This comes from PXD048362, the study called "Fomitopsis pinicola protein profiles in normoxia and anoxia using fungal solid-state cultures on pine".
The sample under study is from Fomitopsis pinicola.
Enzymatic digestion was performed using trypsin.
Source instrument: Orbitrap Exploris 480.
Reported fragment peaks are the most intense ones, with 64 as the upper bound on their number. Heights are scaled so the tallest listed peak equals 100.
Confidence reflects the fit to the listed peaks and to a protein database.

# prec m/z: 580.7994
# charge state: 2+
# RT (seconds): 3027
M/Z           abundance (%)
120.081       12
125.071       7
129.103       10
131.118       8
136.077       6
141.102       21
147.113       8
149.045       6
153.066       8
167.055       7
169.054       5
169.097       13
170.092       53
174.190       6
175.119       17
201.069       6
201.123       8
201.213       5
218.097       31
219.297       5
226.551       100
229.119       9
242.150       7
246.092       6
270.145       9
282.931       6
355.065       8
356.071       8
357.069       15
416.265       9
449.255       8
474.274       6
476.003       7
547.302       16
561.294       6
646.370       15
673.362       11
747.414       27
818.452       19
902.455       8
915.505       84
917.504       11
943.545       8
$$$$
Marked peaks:
175.119: y1
218.097: a2
242.150: int AAV
246.092: b2
270.145: int PAT
416.265: y4
449.255: y9-18(2+)
547.302: y5
646.370: y6
747.414: y7
818.452: y8
915.505: y9
Best candidate: NMPATVMAAVR [confident]
Modified residues: none | Chemical formula: C48H85N15O14S2 | Calculated monoisotopic mass: 1159.5842 Da | Precursor mass error: +0.1 ppm | Matched intensity: 38% | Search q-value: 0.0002 | Protein match: dihydroxy-acid dehydratase (FOMPIDRAFT_1021759, S8EMA7) | Location: 147-157 | Precursor neutral mass: 1159.584 Da | Order not shown by the fragments: N1-M2, A8-V10